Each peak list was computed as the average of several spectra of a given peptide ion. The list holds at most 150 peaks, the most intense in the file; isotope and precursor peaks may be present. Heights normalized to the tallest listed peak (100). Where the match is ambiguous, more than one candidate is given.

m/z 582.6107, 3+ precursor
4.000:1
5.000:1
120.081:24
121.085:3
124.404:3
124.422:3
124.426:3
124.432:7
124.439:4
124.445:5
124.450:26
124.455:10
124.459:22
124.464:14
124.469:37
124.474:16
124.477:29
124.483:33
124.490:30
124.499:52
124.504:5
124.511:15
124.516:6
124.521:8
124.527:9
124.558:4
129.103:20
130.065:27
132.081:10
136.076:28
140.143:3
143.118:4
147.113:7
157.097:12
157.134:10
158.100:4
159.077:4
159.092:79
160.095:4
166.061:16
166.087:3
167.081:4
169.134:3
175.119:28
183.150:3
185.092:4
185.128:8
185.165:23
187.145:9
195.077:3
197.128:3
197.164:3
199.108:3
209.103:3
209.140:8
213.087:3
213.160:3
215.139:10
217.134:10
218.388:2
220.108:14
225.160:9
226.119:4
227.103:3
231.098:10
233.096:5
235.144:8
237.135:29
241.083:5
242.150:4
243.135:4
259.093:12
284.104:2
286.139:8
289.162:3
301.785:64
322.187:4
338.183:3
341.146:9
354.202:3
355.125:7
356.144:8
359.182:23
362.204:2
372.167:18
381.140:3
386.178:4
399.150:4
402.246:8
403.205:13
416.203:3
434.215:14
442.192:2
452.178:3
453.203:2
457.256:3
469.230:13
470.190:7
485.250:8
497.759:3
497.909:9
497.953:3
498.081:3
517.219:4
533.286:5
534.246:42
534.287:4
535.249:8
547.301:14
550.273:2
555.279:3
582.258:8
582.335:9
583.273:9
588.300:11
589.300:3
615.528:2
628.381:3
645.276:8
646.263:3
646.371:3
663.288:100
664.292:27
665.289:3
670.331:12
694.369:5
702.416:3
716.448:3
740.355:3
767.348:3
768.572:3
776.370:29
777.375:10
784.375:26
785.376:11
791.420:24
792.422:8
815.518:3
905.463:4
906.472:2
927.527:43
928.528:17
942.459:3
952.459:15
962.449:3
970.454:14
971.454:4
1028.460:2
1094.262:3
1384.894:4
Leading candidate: YAHLNANWLEMNNR [confident]
Formula: C76H112N24O22S
Monoisotopic mass: 1744.8104 Da
Share of listed intensity explained: 31%
Protein match: Nitrate/nitrite sensor protein NarQ (narQ, P27896)
Order not fixed by the main ion series: Y1-H3, N5-A6
Peaks accounted for: 175.119 y1, 289.162 y2, 403.205 y3, 534.246 y4, 663.288 y5, 776.370 y6, 962.449 y7, 372.167 b3, 485.250 b4, 670.331 b6, 784.375 b7, 970.454 b8, 386.178 y3-NH3, 517.219 y4-NH3, 645.276 y5-H2O, 646.263 y5-NH3, 767.348 b7-NH3, 457.256 a4, 942.459 a8, 322.187 internal AHL, 136.076 immonium Y, 159.092 immonium W, 160.095 immonium W 13C, 535.249 y4 13C, 664.292 y5 13C, 665.289 y5 13C2, 777.375 y6 13C, 785.376 b7 13C, 971.454 b8 13C

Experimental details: Taxonomy: Escherichia coli. Fragmentation was done with HCD.